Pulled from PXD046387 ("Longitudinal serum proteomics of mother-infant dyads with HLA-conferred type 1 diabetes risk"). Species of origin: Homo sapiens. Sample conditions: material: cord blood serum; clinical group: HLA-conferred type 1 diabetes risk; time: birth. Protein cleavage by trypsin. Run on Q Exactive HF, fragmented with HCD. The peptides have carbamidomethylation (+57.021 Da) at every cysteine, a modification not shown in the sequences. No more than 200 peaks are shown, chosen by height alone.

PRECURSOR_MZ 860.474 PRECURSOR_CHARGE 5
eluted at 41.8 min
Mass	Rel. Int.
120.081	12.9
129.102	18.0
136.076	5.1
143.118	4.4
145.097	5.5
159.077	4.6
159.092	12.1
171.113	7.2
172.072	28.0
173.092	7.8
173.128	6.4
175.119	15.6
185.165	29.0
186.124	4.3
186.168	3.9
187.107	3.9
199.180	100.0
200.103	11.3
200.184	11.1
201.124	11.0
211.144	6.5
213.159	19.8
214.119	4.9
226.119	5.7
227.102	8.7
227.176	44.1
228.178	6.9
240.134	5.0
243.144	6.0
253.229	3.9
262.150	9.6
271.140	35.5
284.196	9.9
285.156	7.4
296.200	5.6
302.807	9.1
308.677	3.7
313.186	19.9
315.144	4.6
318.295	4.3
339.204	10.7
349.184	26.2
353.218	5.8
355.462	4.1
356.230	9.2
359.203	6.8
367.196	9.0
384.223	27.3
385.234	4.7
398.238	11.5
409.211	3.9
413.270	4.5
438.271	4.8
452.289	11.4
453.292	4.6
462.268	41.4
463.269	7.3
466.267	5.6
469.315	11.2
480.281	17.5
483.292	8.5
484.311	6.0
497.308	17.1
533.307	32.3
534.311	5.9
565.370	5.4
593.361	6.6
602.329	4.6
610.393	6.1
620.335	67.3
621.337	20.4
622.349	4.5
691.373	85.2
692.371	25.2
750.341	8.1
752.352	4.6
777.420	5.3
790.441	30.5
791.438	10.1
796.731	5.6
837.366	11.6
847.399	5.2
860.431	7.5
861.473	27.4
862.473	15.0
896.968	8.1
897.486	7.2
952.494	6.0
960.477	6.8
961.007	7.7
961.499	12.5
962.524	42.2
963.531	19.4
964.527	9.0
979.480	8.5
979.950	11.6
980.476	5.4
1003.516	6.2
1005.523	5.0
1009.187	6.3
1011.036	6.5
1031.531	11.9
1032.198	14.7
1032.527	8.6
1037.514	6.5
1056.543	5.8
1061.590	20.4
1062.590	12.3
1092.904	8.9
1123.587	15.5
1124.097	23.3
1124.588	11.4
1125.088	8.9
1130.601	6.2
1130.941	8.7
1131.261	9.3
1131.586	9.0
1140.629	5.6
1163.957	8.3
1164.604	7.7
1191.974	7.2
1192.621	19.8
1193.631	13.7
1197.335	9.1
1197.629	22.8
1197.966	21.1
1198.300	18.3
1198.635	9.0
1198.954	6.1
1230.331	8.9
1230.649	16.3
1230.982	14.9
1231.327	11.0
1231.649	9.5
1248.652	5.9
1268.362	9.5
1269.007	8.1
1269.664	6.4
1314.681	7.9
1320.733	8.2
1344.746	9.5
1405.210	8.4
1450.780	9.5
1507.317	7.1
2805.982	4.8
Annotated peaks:
199.180 a2
691.373 y7
620.335 y6
227.176 b2
962.524 y10
462.268 y4
271.140 internal GNV
533.307 y5
790.441 y8
185.165 internal VL-CO
172.072 internal GN
384.223 internal LGNV
349.184 y3
692.371 y7 isotope
1124.097 y21(2+) isotope
621.337 y6 isotope
1061.590 y11
1192.621 y12
213.159 internal VL
963.531 y10 isotope
480.281 b5-NH3
497.308 b5
175.119 y1
1123.587 y21(2+)
1193.631 y12 isotope
120.081 imm(F)
1062.590 y11 isotope
159.092 imm(W)
1031.531 y28(3+)
398.238 b4
200.103 internal QA
469.315 a5
200.184 a2 isotope
201.124 internal VT
791.438 y8 isotope
284.196 b3
262.150 y2
964.527 y10 2nd isotope
1230.331 y34(3+)
1092.904 y30(3+)
227.102 internal PE
1130.941 y31(3+) isotope
1320.733 y13
896.968 y17(2+)
173.092 internal TA
961.007 y18(2+)
285.156 internal LGN
463.269 y4 isotope
171.113 internal LG
228.178 b2 isotope
593.361 b6-NH3
173.128 internal VT-CO
1130.601 y31(3+)
610.393 b6
952.494 y18-NH3(2+)
534.311 y5 isotope
145.097 internal TA-CO
214.119 internal NV
159.077 internal AS
602.329 y6-H2O
315.144 internal WQ
143.118 internal LG-CO
186.124 internal GK
186.168 internal VL-CO isotope
Leading candidate: LLGNVLVTVLAIHFGKEFTPEVQASWQKMVTAVASALSSR
Confidence: very high, 99%
Mods: none | Molecular formula: C196H317N51O55S | Explained intensity: 62% | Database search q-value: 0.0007 | Protein: Hemoglobin subunit gamma-1 (HBG1, P69891) | Protein positions: 106-145 | Species: Homo sapiens | Order taken from the database: V7-V9, A11-I12, H13-T19, P20-V22, A24-Q27, T31-A32